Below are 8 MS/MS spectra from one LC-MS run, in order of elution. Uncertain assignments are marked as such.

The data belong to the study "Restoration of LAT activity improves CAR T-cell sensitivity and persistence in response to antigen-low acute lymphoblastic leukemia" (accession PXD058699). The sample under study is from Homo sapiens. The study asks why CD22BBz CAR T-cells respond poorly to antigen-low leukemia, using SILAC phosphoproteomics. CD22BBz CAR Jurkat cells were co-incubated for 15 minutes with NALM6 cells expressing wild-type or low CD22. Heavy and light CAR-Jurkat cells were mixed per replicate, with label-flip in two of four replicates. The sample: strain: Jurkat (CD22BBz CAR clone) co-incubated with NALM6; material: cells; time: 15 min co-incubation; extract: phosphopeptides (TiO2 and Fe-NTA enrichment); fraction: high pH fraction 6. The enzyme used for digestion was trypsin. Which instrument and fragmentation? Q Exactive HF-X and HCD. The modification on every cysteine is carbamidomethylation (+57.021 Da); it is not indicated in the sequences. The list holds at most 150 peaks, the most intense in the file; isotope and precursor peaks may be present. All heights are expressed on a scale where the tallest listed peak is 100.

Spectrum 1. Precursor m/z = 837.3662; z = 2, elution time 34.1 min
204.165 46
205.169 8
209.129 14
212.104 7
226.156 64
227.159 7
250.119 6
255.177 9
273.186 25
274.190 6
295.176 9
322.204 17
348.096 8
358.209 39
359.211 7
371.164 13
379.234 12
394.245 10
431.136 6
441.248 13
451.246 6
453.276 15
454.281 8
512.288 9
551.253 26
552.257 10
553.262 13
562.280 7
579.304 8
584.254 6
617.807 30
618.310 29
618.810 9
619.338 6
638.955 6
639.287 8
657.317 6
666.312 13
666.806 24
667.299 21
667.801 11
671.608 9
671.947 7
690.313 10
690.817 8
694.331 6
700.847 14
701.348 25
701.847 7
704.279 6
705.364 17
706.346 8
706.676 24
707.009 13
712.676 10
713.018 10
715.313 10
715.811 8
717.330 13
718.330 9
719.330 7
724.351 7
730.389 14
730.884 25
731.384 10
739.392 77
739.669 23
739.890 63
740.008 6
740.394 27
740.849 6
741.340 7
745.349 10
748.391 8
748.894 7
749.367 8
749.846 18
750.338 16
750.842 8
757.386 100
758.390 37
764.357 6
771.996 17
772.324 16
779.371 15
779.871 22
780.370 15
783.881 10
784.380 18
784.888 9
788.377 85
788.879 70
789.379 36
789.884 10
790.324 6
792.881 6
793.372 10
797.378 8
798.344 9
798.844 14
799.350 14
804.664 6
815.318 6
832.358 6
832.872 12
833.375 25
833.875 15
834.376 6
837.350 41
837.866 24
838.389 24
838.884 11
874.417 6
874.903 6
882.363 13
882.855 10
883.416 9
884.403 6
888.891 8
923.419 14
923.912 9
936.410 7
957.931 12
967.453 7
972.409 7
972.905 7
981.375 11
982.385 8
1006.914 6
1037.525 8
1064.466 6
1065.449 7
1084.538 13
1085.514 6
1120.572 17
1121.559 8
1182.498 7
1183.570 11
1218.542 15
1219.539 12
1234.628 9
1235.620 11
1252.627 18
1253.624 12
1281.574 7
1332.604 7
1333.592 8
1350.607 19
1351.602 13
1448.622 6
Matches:
- KPS[Phospho]VSEEVQAT[Phospho]PNK - strong, 95%
Molecular formula: C64H110N18O30P2
Explained intensity: 22%
Identified fragments: 209.13 [b2-17], 226.16 [b2], 227.16 [b2 isotope], 295.18 [b3-98], 358.21 [y3], 359.21 [y3 isotope], 394.25 [b4-98], 441.25 [y4-98], 512.29 [y5-98], 788.38 [parent-98^2], 788.88 [parent-98^2 isotope], 789.38 [parent-98^2 2nd isotope], 789.88 [parent-98^2 3rd isotope], 936.41 [b8], 1037.53 [b10-98], 1064.47 [b9], 1084.54 [y10-98], 1182.50 [y10], 1218.54 [b11-98], 1219.54 [b11-98 isotope], 1281.57 [y11], 1350.61 [y12-98], 1351.60 [y12-98 isotope]

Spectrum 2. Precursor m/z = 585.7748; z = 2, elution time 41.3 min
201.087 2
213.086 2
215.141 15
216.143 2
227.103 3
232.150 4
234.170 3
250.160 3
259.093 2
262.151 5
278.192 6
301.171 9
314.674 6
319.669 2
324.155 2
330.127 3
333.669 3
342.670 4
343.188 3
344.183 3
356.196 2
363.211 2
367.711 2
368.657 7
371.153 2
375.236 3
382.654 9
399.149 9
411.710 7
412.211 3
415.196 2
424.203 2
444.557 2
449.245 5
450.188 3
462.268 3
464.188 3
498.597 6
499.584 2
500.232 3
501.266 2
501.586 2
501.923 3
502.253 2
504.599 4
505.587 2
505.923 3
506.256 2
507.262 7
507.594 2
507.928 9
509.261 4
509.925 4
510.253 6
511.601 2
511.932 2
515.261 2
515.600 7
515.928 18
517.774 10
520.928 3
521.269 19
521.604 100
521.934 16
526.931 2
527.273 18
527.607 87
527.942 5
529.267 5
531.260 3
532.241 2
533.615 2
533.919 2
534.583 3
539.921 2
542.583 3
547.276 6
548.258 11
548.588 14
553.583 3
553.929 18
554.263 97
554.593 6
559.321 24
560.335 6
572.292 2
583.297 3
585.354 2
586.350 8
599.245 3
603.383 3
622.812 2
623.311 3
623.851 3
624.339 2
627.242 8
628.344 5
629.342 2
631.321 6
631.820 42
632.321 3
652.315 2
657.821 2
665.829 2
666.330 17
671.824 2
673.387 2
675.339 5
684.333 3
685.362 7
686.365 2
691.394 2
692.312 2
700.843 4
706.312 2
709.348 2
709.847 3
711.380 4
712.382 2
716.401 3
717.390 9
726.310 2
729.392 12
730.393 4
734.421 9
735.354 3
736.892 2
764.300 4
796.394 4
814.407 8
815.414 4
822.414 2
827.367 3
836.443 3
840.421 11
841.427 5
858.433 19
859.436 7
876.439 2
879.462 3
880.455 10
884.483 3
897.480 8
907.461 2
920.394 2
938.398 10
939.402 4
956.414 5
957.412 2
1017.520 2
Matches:
- TIETS[Phospho]PSLSR - strong, 90%
Molecular formula: C45H80N13O21P
Explained intensity: 13%
Identified fragments: 215.14 [b2], 216.14 [b2 isotope], 262.15 [y2], 314.67 [y6-98^2], 344.18 [b3], 375.24 [y3], 462.27 [y4], 559.32 [y5], 628.34 [y6-98], 629.34 [y6-98 isotope], 729.39 [y7-98], 730.39 [y7-98 isotope], 827.37 [y7], 858.43 [y8-98], 859.44 [y8-98 isotope], 938.40 [y8-18], 939.40 [y8-18 isotope], 956.41 [y8], 957.41 [y8 isotope]

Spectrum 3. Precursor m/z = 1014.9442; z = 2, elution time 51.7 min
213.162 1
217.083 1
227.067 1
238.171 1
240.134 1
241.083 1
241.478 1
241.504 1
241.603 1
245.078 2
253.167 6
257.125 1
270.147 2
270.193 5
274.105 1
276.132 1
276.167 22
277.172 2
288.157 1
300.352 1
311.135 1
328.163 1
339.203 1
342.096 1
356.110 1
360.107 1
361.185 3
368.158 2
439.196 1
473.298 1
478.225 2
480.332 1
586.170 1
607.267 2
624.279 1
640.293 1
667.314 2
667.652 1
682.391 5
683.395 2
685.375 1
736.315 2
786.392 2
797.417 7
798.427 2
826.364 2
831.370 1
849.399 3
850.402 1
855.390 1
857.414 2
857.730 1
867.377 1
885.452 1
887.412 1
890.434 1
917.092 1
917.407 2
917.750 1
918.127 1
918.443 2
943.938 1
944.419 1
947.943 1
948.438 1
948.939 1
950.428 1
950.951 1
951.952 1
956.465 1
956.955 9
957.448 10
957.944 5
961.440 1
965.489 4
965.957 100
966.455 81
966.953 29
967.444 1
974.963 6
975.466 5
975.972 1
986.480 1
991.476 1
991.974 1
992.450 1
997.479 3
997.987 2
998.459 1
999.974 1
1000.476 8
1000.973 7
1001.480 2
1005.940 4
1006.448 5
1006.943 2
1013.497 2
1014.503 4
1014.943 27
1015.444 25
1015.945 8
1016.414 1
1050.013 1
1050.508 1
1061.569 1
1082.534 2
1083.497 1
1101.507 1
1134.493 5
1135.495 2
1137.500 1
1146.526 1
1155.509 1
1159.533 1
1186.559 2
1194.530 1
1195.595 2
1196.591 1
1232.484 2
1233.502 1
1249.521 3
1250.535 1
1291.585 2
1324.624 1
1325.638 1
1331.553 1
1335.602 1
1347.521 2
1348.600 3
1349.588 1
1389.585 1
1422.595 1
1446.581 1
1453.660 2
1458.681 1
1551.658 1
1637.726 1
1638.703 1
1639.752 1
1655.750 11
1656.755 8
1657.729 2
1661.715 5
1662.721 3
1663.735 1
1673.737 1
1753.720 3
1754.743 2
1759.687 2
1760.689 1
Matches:
- LRPISDDSES[Phospho]IEESDTR - weak, 60%
- LRPISDDS[Phospho]ESIEESDTR - weak, 40%
Identified fragments (first sequence): 217.08 [internal-SE], 253.17 [b2-17], 270.19 [b2], 276.17 [y2], 277.17 [y2 isotope], 478.23 [y4], 480.33 [b4], 607.27 [y5], 682.39 [b6], 683.40 [b6 isotope], 736.32 [y6], 797.42 [b7], 798.43 [b7 isotope], 849.40 [y7], 850.40 [y7 isotope], 965.96 [parent-98^2], 966.46 [parent-98^2 isotope], 966.95 [parent-98^2 2nd isotope], 1005.94 [parent-18^2], 1006.45 [parent-18^2 isotope], 1006.94 [parent-18^2 2nd isotope], 1014.94 [parent^2], 1015.44 [parent^2 isotope], 1015.95 [parent^2 2nd isotope], 1134.49 [y10-98], 1135.50 [y10-98 isotope], 1195.60 [b11-98], 1196.59 [b11-98 isotope], 1232.48 [y10], 1249.52 [y11-98], 1250.54 [y11-98 isotope], 1324.62 [b12-98], 1325.64 [b12-98 isotope], 1551.66 [b13], 1638.70 [b14], 1655.75 [b15-98], 1656.76 [b15-98 isotope], 1661.72 [y15-98], 1662.72 [y15-98 isotope], 1663.74 [y15-98 2nd isotope], 1753.72 [b15], 1759.69 [y15], 1760.69 [y15 isotope]

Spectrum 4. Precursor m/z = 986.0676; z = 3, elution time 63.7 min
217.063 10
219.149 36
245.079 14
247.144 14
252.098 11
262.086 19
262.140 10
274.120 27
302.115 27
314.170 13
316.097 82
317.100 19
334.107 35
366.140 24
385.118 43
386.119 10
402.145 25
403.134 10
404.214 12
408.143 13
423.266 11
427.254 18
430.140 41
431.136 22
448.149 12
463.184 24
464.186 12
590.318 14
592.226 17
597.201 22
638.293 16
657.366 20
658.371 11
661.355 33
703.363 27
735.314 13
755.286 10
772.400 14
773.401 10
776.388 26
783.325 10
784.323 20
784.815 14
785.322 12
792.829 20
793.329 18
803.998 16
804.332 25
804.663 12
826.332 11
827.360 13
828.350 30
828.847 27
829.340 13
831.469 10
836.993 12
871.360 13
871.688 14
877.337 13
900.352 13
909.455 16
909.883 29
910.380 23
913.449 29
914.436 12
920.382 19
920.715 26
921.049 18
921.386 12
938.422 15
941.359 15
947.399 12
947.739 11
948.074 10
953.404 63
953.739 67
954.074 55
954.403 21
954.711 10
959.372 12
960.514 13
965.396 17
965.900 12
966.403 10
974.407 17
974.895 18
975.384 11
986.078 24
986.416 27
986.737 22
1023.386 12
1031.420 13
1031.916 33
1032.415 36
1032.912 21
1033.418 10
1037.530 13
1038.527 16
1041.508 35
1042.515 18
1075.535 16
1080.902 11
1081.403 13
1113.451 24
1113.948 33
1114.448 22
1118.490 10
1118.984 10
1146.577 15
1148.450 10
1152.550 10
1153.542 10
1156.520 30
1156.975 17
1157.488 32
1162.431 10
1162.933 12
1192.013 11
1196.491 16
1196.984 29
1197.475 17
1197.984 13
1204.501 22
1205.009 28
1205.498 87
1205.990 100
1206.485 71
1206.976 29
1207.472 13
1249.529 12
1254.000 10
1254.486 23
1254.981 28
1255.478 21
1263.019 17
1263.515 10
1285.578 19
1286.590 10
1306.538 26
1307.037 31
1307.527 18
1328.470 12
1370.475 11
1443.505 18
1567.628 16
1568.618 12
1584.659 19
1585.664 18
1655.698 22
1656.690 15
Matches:
- VFDDES[Phospho]DEKEDEEYADEKGLEAADK - strong, 85%
Molecular formula: C120H179N28O57P
Explained intensity: 13%
Identified fragments: 219.15 [a2], 247.14 [b2], 262.14 [y2], 404.21 [y4], 703.36 [y7], 831.47 [y8], 953.40 [parent-98^3], 953.74 [parent-98^3 isotope], 954.07 [parent-98^3 2nd isotope], 954.40 [parent-98^3 3rd isotope], 960.51 [y9], 1075.54 [y10], 1146.58 [y11], 1306.54 [y23-98^2], 1307.04 [y23-98^2 isotope]

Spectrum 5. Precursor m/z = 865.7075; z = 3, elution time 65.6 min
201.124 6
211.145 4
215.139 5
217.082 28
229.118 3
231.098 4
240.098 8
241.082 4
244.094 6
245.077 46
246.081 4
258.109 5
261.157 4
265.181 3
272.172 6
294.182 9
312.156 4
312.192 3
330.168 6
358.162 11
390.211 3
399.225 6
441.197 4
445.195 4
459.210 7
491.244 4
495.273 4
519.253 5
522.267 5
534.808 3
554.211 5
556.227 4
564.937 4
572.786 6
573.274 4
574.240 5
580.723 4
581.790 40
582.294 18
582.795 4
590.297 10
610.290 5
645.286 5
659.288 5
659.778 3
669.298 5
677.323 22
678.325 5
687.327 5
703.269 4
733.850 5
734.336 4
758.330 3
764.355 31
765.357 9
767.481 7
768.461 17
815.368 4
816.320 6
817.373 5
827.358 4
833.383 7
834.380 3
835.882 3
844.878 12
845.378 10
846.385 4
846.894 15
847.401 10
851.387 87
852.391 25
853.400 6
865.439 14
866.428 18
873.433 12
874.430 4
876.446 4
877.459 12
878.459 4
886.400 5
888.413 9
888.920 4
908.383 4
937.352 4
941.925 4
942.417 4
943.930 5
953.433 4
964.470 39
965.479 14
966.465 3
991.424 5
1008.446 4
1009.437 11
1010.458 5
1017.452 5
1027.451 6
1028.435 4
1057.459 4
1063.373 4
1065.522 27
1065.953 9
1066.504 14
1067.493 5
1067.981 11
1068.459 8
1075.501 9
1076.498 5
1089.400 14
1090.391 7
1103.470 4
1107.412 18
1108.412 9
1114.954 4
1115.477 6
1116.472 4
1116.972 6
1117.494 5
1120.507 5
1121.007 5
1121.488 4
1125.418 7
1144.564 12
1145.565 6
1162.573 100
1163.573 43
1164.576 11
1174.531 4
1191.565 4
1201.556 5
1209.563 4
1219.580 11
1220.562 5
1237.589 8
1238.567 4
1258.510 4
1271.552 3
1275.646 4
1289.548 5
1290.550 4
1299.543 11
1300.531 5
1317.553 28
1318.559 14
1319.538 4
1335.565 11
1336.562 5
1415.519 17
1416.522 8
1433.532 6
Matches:
- EQGT[Phospho]ESRSST[Phospho]PLPTISSSAENTR - very weak, 20%
- EQGT[Phospho]ESRSS[Phospho]TPLPTISSSAENTR - very weak, 15%
- EQGTES[Phospho]RSST[Phospho]PLPTISSSAENTR - very weak, 10%
- EQGT[Phospho]ESRS[Phospho]STPLPTISSSAENTR - very weak, 10%
Identified fragments (first sequence): 201.12 [internal-IS], 211.15 [internal-PL], 215.14 [internal-TI], 217.08 [internal-ES], 240.10 [b2-18], 241.08 [b2-17], 244.09 [internal-EN], 258.11 [b2], 294.18 [internal-LPT-18], 312.19 [internal-LPT], 390.21 [y3], 399.23 [internal-PTIS], 519.25 [y4], 572.79 [y11-18^2], 581.79 [y11^2], 582.29 [y11^2 isotope], 582.80 [y11^2 2nd isotope], 590.30 [y5], 677.32 [y6], 678.33 [y6 isotope], 764.36 [y7], 765.36 [y7 isotope], 816.32 [b14^2], 833.38 [y8-18], 834.38 [y8-18 isotope], 851.39 [y8], 852.39 [y8 isotope], 853.40 [y8 2nd isotope], 937.35 [b8-18], 964.47 [y9], 965.48 [y9 isotope], 1065.52 [y10], 1120.51 [y21-98^2], 1121.01 [y21-98^2 isotope], 1125.42 [b10-98], 1144.56 [y11-18], 1145.57 [y11-18 isotope], 1162.57 [y11], 1163.57 [y11 isotope], 1164.58 [y11 2nd isotope], 1275.65 [y12], 1335.57 [b12-98], 1336.56 [b12-98 isotope], 1415.52 [b12-18], 1416.52 [b12-18 isotope], 1433.53 [b12]

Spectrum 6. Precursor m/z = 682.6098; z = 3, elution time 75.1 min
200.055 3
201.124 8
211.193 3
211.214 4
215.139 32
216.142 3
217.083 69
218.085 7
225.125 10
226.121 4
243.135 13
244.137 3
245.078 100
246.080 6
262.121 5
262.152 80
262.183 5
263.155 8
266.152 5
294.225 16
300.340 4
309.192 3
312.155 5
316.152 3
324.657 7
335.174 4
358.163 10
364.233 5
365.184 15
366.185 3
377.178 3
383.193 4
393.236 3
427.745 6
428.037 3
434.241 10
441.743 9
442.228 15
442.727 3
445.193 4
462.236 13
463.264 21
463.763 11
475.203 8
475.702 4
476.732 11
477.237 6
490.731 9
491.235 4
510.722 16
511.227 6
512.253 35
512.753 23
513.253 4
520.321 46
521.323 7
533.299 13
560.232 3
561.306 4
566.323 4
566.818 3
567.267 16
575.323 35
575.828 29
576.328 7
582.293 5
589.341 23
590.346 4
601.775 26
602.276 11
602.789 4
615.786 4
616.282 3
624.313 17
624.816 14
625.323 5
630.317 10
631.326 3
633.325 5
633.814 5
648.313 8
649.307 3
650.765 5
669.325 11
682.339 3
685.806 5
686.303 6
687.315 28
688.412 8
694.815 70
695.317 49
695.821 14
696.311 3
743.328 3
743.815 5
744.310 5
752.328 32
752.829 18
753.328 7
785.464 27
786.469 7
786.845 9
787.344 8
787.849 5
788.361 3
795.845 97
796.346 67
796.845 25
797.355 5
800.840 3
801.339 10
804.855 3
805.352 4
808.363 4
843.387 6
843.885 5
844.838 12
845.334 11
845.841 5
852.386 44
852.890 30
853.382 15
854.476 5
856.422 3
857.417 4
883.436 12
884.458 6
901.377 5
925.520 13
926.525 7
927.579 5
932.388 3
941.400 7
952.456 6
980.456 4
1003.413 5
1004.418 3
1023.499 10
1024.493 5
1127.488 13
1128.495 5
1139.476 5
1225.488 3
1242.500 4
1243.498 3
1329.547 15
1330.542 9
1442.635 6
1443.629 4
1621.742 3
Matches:
- DELSDWS[Phospho]LAGEDDRDSR - very strong, 99%
Molecular formula: C79H121N24O38P
Explained intensity: 52%
Identified fragments: 201.12 [internal-LS], 215.14 [internal-EL-28], 216.14 [internal-EL-28 isotope], 217.08 [a2], 218.09 [a2 isotope], 225.13 [internal-EL-18], 243.14 [internal-EL], 244.14 [internal-EL isotope], 245.08 [b2], 246.08 [b2 isotope], 262.15 [y2], 263.16 [y2 isotope], 316.15 [internal-LSD], 324.66 [y5^2], 358.16 [b3], 377.18 [y3], 445.19 [b4], 475.20 [y8^2], 475.70 [y8^2 isotope], 510.72 [y9^2], 511.23 [y9^2 isotope], 567.27 [y10^2], 601.78 [y11-98^2], 602.28 [y11-98^2 isotope], 648.31 [y5], 650.77 [y11^2], 694.82 [y12-98^2], 695.32 [y12-98^2 isotope], 695.82 [y12-98^2 2nd isotope], 752.33 [y13-98^2], 752.83 [y13-98^2 isotope], 753.33 [y13-98^2 2nd isotope], 795.85 [y14-98^2], 796.35 [y14-98^2 isotope], 796.85 [y14-98^2 2nd isotope], 844.84 [y14^2], 845.33 [y14^2 isotope], 845.84 [y14^2 2nd isotope], 852.39 [y15-98^2], 852.89 [y15-98^2 isotope], 901.38 [y15^2], 1003.41 [y9-17], 1004.42 [y9-17 isotope]

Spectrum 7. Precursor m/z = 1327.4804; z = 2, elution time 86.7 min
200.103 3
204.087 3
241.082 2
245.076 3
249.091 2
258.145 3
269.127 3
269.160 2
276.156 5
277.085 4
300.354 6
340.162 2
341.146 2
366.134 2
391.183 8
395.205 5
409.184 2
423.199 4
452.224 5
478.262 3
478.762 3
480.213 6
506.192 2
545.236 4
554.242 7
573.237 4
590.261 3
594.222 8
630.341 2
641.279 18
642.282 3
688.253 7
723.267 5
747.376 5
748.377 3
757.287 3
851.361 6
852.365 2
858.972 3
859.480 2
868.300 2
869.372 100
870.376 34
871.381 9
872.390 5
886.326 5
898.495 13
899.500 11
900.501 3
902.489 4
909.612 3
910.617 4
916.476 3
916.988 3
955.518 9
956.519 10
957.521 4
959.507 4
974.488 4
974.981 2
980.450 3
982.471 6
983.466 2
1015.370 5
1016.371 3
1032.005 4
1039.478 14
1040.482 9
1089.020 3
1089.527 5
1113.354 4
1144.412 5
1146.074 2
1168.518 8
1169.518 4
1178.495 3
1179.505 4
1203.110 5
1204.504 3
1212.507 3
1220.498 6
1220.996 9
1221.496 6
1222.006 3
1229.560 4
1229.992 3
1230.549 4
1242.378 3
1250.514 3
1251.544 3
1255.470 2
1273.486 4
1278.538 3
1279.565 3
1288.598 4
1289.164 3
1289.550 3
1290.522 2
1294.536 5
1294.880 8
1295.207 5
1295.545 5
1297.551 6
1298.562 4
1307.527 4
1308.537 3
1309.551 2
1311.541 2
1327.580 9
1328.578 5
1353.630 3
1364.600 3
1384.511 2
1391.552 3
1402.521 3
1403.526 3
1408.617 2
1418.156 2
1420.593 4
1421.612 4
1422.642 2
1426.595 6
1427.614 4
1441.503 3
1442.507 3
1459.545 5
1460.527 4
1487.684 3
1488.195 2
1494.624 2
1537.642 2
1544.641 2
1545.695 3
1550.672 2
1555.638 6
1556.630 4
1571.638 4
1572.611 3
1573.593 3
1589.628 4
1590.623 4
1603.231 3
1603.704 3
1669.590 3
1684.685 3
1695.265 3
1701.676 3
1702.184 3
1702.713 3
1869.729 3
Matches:
- QAS[Phospho]ASYDS[Phospho]EEEEEGLPMSYDEK - weak, 50%
- QASAS[Phospho]YDS[Phospho]EEEEEGLPMSYDEK - very weak, 30%
- QAS[Phospho]AS[Phospho]YDSEEEEEGLPMSYDEK - very weak, 5%
- QAS[Phospho]ASY[Phospho]DSEEEEEGLPMSYDEK - very weak, 5%
Identified fragments (first sequence): 200.10 [b2], 258.15 [y2-18], 269.13 [b3-98], 276.16 [y2], 340.16 [b4-98], 391.18 [y3], 554.24 [y4], 590.26 [b6-98], 594.22 [internal-PMSYD], 641.28 [y5], 642.28 [y5 isotope], 723.27 [internal-PMSYDE], 851.36 [y7-18], 852.37 [y7-18 isotope], 869.37 [y7], 870.38 [y7 isotope], 871.38 [y7 2nd isotope], 872.39 [y7 3rd isotope], 982.47 [y8], 1039.48 [y9], 1040.48 [y9 isotope], 1144.41 [y19^2], 1168.52 [y10], 1169.52 [y10 isotope], 1279.57 [y11-18], 1297.55 [y11], 1298.56 [y11 isotope], 1408.62 [y12-18], 1426.60 [y12], 1537.64 [y13-18], 1555.64 [y13], 1556.63 [y13 isotope], 1684.69 [y14]

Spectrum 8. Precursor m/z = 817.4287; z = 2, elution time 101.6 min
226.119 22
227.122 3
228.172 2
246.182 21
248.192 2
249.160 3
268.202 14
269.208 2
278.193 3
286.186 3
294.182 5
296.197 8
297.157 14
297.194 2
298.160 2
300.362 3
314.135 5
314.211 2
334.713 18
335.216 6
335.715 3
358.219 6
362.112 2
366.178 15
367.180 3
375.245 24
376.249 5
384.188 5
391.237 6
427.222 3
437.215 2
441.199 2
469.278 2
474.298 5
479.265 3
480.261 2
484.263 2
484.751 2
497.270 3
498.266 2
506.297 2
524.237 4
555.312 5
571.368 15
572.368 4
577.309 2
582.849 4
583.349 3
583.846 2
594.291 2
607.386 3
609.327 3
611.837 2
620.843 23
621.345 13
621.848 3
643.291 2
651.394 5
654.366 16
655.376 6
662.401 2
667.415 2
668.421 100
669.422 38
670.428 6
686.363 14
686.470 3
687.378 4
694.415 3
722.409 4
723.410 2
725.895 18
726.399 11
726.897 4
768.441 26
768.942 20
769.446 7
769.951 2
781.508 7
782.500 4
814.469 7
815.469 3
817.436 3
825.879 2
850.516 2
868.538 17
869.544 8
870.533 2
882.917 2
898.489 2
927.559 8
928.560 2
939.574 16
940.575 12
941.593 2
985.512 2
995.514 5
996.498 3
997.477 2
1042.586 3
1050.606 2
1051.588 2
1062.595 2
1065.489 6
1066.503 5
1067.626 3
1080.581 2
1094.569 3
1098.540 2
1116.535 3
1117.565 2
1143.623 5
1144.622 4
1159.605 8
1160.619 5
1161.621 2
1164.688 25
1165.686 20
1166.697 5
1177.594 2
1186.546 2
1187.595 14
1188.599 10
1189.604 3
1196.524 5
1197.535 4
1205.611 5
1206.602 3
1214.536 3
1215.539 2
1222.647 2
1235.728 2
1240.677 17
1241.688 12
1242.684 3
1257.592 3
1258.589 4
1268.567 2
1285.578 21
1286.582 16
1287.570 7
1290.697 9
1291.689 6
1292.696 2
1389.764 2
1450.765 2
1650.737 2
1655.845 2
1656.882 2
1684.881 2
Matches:
- LS[Phospho]LPTDLKPDLDVK - very strong, 99%
Molecular formula: C70H121N16O26P
Explained intensity: 27%
Identified fragments: 228.17 [y2-18], 246.18 [y2], 296.20 [b3-98], 314.14 [internal-PTD], 366.18 [a3], 367.18 [a3 isotope], 427.22 [internal-LPTD], 441.20 [internal-PDLD], 474.30 [y4], 555.31 [internal-PTDLK], 609.33 [b6-98], 611.84 [y11-18^2], 620.84 [y11^2], 621.35 [y11^2 isotope], 621.85 [y11^2 2nd isotope], 686.36 [y6], 722.41 [b7-98], 723.41 [b7-98 isotope], 768.44 [parent-98^2], 768.94 [parent-98^2 isotope], 769.45 [parent-98^2 2nd isotope], 769.95 [parent-98^2 3rd isotope], 814.47 [y7], 815.47 [y7 isotope], 850.52 [b8-98], 927.56 [y8], 928.56 [y8 isotope], 1042.59 [y9], 1062.60 [b10-98], 1143.62 [y10], 1144.62 [y10 isotope], 1222.65 [y11-18], 1240.68 [y11], 1241.69 [y11 isotope], 1242.68 [y11 2nd isotope], 1290.70 [b12-98], 1291.69 [b12-98 isotope], 1292.70 [b12-98 2nd isotope], 1389.76 [b13-98]